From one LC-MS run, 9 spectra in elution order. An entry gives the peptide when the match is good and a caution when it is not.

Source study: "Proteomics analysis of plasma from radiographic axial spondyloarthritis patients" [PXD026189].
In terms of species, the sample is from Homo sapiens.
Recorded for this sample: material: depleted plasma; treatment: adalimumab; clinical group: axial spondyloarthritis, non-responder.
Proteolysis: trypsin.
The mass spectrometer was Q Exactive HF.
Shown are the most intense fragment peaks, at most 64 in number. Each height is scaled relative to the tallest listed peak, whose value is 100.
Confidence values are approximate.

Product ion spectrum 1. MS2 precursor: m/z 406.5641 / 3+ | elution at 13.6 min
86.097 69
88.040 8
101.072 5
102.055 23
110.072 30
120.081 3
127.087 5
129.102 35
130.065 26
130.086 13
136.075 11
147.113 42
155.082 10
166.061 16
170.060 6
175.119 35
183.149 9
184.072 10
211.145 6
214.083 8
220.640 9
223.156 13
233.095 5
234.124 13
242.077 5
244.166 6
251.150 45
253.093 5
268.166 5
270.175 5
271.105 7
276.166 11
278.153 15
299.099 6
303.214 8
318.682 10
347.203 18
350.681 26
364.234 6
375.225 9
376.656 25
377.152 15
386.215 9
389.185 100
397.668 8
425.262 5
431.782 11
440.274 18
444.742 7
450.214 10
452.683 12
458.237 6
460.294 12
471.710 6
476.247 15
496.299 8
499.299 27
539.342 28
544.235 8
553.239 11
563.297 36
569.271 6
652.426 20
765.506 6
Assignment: GD(-18.01)SGGPLIVHKR (prob. 0.60); else GDS(-18.01)GGPLIVHKR (prob. 0.25)
The site of the modification is ambiguous.
Assignments, assuming the first: 86.097: imm L/I, 110.072: imm H, 175.119: y(1), 214.083: a(3), 220.640: y(3)^2, 242.077: b(3), 268.166: int(GPL), 270.175: y(4)^2, 271.105: a(4), 299.099: b(4), 303.214: y(2), 431.782: y(7)^2, 440.274: y(3), 458.237: b(10)^2, 460.294: y(8)^2, 539.342: y(4), 652.426: y(5), 765.506: y(6)

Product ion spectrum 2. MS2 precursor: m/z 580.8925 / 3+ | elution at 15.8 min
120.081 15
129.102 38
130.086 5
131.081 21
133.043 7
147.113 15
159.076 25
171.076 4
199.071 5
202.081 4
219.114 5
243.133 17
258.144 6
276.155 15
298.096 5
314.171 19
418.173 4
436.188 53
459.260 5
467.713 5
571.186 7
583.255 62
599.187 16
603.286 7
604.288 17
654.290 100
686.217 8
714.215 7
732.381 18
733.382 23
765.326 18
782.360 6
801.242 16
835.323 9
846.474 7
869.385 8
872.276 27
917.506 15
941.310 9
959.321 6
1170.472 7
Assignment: ASDC(+57.02)HGEDSQAFC(+57.02)EK (prob. 0.99)
Calculated monoisotopic mass: 1739.6515 Da
Termini: one end was not made by the enzyme
Assignments: 120.081: imm F, 129.102: y(1)-H2O, 130.086: y(1)-NH3, 131.081: a(2), 133.043: imm C(cam), 147.113: y(1), 159.076: b(2), 219.114: int(AF), 258.144: y(2)-H2O, 276.155: y(2), 298.096: int(C(+57.02)H), 418.173: y(3)-H2O, 436.188: y(3), 571.186: b(5), 583.255: y(4), 654.290: y(5), 765.326: y(6)-NH3, 782.360: y(6), 835.323: y(14)^2, 869.385: y(7), 872.276: b(8), 941.310: b(9)-H2O, 959.321: b(9), 1170.472: y(10)

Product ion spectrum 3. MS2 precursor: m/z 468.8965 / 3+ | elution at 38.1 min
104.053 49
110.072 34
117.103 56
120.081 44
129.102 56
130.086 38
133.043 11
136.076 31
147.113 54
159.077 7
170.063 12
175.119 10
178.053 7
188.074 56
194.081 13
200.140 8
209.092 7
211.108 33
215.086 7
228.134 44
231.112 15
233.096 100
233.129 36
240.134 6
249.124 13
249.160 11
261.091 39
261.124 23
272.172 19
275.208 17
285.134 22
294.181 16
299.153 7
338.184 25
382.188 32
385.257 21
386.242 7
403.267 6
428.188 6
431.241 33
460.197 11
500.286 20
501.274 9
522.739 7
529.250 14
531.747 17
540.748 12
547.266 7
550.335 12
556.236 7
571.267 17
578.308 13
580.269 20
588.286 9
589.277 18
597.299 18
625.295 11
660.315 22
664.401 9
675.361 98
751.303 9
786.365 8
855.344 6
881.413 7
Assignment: VQPYLDDFQKK and an aluminium ion in place of three protons (+23.958 Da), position not fixed by the fragments (prob. 0.90)
Assignments: 120.081: imm F, 129.102: y(1)-H2O, 130.086: y(1)-NH3, 136.076: imm Y, 147.113: y(1), 200.140: a(2), 211.108: b(2)-NH3, 228.134: b(2), 275.208: y(2), 385.257: y(3)-H2O, 386.242: y(3)-NH3, 403.267: y(3), 531.747: y(8)-H2O^2, 540.748: y(8)^2, 550.335: y(4), 580.269: y(9)-H2O^2, 589.277: y(9)^2, 855.344: b(7)

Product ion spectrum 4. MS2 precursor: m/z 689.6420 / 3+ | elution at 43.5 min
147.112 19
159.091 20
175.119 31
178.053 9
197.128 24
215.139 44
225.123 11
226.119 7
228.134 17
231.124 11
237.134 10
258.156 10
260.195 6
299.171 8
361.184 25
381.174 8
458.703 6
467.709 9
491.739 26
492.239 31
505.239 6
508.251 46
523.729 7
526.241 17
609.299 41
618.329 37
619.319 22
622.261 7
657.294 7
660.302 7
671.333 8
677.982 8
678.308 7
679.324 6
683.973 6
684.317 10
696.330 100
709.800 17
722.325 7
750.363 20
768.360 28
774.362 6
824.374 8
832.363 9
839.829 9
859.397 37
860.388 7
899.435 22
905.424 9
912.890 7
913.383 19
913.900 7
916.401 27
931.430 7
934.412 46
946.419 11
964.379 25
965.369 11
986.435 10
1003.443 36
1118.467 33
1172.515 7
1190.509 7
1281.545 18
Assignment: Q(+0.98)LN(+0.98)YKHYDGSYSTFGER (prob. 0.70); else QLN(+0.98)YKHYDGSYSTFGER at M+1 (prob. 0.15)
Either deamidation, or the instrument picked a heavier isotope.
Assignments, assuming the first: 175.119: y(1), 215.139: a(2), 225.123: b(2)-H2O, 361.184: y(3), 508.251: y(4), 523.729: b(8)-H2O^2, 609.299: y(5), 678.308: y(6)-H2O, 683.973: prec-NH3^3, 696.330: y(6), 709.800: y(12)^2, 768.360: b(6)-H2O, 859.397: y(7), 912.890: y(15)^2, 931.430: b(7)-H2O, 946.419: y(8), 986.435: y(9)-NH3, 1003.443: y(9), 1118.467: y(10), 1190.509: b(10)-H2O, 1281.545: y(11)

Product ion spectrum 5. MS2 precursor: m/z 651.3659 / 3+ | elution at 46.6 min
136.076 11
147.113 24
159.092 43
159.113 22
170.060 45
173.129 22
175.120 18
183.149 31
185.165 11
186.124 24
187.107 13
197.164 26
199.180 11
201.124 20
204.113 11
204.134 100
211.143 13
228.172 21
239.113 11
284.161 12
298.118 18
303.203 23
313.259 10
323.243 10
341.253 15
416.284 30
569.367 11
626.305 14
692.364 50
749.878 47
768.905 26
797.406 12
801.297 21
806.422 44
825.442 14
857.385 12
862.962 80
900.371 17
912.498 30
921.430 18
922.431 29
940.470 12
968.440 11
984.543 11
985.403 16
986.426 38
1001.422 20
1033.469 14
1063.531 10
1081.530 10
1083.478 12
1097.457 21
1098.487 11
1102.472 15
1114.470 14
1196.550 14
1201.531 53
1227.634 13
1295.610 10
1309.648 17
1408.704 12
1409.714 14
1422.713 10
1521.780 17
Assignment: KVLLDGVQ(+0.98)NPRAEDLVGK (prob. 0.85); else KVLLDGVQN(+0.98)PRAEDLVGK (prob. 0.15)
The site of the modification is ambiguous.
Calculated monoisotopic mass: 1951.0738 Da
Assignments, assuming the first: 147.113: y(1), 186.124: y(2)-H2O, 187.107: y(2)-NH3, 204.134: y(2), 211.143: b(2)-NH3, 228.172: b(2), 303.203: y(3), 313.259: a(3), 323.243: b(3)-H2O, 341.253: b(3), 416.284: y(4), 569.367: b(5), 692.364: y(13)^2, 749.878: y(14)^2, 768.905: b(14)^2, 797.406: y(15)-H2O^2, 806.422: y(15)^2, 825.442: b(15)^2, 862.962: y(16)^2, 912.498: y(17)^2, 984.543: y(9), 1227.634: y(11)

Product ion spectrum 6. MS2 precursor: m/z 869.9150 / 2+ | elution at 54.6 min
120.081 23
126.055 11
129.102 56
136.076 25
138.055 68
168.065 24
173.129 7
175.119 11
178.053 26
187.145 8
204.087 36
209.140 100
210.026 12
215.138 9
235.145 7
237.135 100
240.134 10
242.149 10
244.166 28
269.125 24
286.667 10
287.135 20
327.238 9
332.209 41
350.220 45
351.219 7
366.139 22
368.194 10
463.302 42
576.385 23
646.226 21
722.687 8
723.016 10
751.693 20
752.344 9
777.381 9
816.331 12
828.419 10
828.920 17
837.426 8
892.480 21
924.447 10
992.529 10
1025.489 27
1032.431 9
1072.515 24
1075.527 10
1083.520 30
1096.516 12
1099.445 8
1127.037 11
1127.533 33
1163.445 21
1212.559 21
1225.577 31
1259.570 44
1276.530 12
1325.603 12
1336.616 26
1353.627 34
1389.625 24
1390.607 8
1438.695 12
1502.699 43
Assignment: HVIILMTDGLHNM(+15.99)GGD (prob. 0.85)
Calculated monoisotopic mass: 1737.8178 Da
Termini: one end was not made by the enzyme
Assignments: 209.140: a(2), 237.135: b(2), 332.209: b(3)-H2O, 350.220: b(3), 463.302: b(4), 576.385: b(5), 646.226: y(6), 816.331: y(8), 1099.445: y(11)-CH4SO, 1163.445: y(11), 1276.530: y(12), 1389.625: y(13), 1438.695: y(14)-CH4SO, 1502.699: y(14)

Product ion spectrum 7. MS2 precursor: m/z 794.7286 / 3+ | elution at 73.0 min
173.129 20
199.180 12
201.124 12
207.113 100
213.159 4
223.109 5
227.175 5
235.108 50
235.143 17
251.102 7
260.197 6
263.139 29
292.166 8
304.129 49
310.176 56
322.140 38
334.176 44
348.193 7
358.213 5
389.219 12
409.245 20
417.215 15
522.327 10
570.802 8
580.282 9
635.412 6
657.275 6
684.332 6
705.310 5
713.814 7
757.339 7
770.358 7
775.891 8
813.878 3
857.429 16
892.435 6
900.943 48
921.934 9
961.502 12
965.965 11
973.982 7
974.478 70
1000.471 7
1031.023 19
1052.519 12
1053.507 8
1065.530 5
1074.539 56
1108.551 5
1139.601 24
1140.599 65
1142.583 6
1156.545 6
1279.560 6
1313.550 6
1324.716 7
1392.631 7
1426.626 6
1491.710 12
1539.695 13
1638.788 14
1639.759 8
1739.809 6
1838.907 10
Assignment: AYSLFSYN(+0.98)TQGRDNELLVYK (prob. 0.35); else AYSLFSYNTQ(+0.98)GRDNELLVYK (prob. 0.30); else AYSLFSYNTQGRDN(+0.98)ELLVYK (prob. 0.30)
The site of the modification is ambiguous.
Assignments, assuming the first: 173.129: int(SL-CO), 199.180: int(LL-CO), 201.124: int(SL), 207.113: a(2), 213.159: int(LV), 223.109: int(YS-CO), 227.175: int(LL), 235.108: b(2), 235.143: int(VY-CO), 251.102: int(YS), 263.139: int(VY), 292.166: y(2)-H2O, 304.129: b(3)-H2O, 310.176: y(2), 322.140: b(3), 348.193: int(SLF), 409.245: y(3), 417.215: b(4)-H2O, 522.327: y(4), 635.412: y(5), 775.891: y(13)^2, 857.429: y(14)^2, 892.435: y(15)-NH3^2, 900.943: y(15)^2, 965.965: y(16)-NH3^2, 974.478: y(16)^2, 1031.023: y(17)^2, 1065.530: y(18)-H2O^2, 1074.539: y(18)^2

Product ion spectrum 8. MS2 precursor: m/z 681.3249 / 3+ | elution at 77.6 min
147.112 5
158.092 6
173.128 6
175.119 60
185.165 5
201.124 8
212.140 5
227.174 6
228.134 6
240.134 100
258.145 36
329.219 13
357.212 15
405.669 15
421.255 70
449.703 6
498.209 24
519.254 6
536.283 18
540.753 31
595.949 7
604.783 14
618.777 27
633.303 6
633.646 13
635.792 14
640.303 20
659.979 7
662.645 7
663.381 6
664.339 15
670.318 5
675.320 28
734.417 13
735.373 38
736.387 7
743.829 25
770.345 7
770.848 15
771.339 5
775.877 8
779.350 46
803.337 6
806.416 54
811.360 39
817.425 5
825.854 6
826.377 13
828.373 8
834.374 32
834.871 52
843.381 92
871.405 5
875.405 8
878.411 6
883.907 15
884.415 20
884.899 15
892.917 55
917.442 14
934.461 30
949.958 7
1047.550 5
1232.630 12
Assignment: GSLVQASEANLQAAQDFVR and a calcium ion in place of two protons (+37.947 Da), position not fixed by the fragments (prob. 0.90)
Assignments: 158.092: y(1)-NH3, 173.128: int(SL-CO), 175.119: y(1), 201.124: int(SL), 228.134: int(VQ), 240.134: b(3)-H2O, 258.145: b(3), 329.219: a(4), 357.212: b(4), 421.255: y(3), 519.254: y(4)-NH3, 536.283: y(4), 633.303: y(17)^3, 664.339: y(5), 675.320: prec-H2O^3, 735.373: y(6), 743.829: y(13)^2, 770.345: y(14)-H2O^2, 770.848: y(14)-NH3^2, 779.350: y(14)^2, 806.416: y(7), 834.374: y(15)-H2O^2, 834.871: y(15)-NH3^2, 843.381: y(15)^2, 883.907: y(16)-H2O^2, 884.415: y(16)-NH3^2, 892.917: y(16)^2, 917.442: y(8)-NH3, 934.461: y(8), 1047.550: y(9), 1232.630: y(11)

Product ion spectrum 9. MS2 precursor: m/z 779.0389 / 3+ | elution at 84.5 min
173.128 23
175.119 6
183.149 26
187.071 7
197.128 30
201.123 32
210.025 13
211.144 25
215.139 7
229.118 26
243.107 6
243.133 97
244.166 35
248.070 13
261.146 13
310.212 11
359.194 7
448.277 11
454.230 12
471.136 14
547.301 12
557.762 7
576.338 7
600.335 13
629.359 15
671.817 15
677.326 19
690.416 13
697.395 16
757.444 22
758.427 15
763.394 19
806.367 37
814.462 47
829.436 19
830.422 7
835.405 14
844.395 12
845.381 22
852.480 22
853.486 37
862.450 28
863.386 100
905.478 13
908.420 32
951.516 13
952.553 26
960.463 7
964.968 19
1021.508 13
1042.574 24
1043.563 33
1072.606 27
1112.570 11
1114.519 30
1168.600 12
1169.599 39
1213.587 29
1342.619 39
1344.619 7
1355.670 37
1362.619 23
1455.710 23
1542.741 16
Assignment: RLDYQ(+0.98)EGPPGVEISC(+57.02)WSVEL (prob. 0.85)
Calculated monoisotopic mass: 2334.0838 Da
Assignments: 243.133: y(2)-H2O, 261.146: y(2), 557.762: b(10)^2, 671.817: b(12)^2, 677.326: b(5), 806.367: b(6), 845.381: b(7)-H2O, 863.386: b(7), 1114.519: b(10), 1213.587: b(11), 1342.619: b(12), 1455.710: b(13), 1542.741: b(14)